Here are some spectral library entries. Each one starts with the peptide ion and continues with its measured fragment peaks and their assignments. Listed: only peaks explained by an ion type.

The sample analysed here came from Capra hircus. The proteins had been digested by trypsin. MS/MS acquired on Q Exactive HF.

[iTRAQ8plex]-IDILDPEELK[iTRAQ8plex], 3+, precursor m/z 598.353
102.055 11.4 imm E; 199.108 27.9 int. PE-CO; 201.123 7.5 int. DI-CO; 227.102 25.9 int. PE; 229.119 11.3 int. DI; 305.210 11.6 intact tag; 356.147 15.1 int. PEE; 390.296 5.2 a1; 418.295 22.2 b1; 451.316 48.3 y1;
533.321 100.0 b2; 564.402 24.4 y2; 618.409 4.9 a3; 646.406 33.7 b3; 675.436 4.7 y3-H2O; 693.440 8.7 y3; 759.487 12.4 b4; 804.475 6.0 y4-H2O; 822.480 9.2 y4; 874.518 37.7 b5;
919.535 5.0 y5
Posterior probability: 0.99

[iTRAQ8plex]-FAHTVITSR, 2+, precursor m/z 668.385
110.071 65.9 imm H; 112.087 13.4 imm R-NH3; 158.093 18.6 y1-NH3; 175.119 60.6 y1; 201.124 9.2 int. TV; 209.104 19.6 int. AH; 221.103 6.2 int. HT-H2O; 239.114 23.4 int. HT; 245.125 16.1 y2-NH3; 262.151 16.5 y2;
292.140 9.6 int. AHT-H2O; 310.150 16.8 int. AHT; 346.173 17.1 y3-NH3; 363.199 20.9 y3; 372.209 48.4 b4-H2O²⁺; 381.214 46.4 b4²⁺; 398.229 7.7 y7-H2O²⁺; 409.219 13.1 int. AHTV; 421.743 18.7 b5-H2O²⁺; 424.283 35.2 a1;
430.747 7.9 b5²⁺; 451.265 12.5 int. HTVI; 452.277 100.0 b1; 476.283 24.6 y4; 495.320 10.4 a2; 523.314 48.2 b2; 575.352 32.3 y5; 632.378 21.8 a3; 658.393 7.9 y6-H2O; 659.375 8.5 precursor-H2O²⁺;
660.375 13.0 b3; 676.399 53.8 y6; 743.415 9.9 b4-H2O; 761.420 11.9 b4; 795.446 10.7 y7-H2O; 796.426 10.7 y7-NH3; 813.457 68.4 y7; 860.493 9.3 b5; 866.486 9.7 y8-H2O; 884.495 99.5 y8
Posterior probability: 0.99

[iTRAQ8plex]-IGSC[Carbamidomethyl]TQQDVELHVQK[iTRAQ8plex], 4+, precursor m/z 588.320
101.071 29.8 imm Q; 102.055 8.9 imm E; 110.071 100.0 imm H; 133.043 38.6 imm C(cam); 305.208 43.3 intact tag; 343.161 6.0 int. QDV; 380.193 9.5 int. ELH; 390.298 9.4 a1; 399.740 9.3 y4-NH3²⁺; 408.253 28.8 y4²⁺;
418.292 70.5 b1; 451.315 88.0 y1; 464.795 10.0 y5²⁺; 475.314 46.1 b2; 529.316 5.5 y6²⁺; 534.357 9.7 a3; 544.337 28.1 b3-H2O; 561.361 13.5 y2-H2O; 562.346 58.2 b3; 578.852 7.4 y7²⁺;
579.373 38.7 y2; 636.367 8.7 y8²⁺; 678.441 40.2 y3; 691.881 8.5 y9-NH3²⁺; 704.361 5.8 b4-H2O; 805.407 7.4 b5-H2O; 815.500 21.8 y4; 823.426 5.5 b5; 928.582 7.5 y5
Posterior probability: 0.99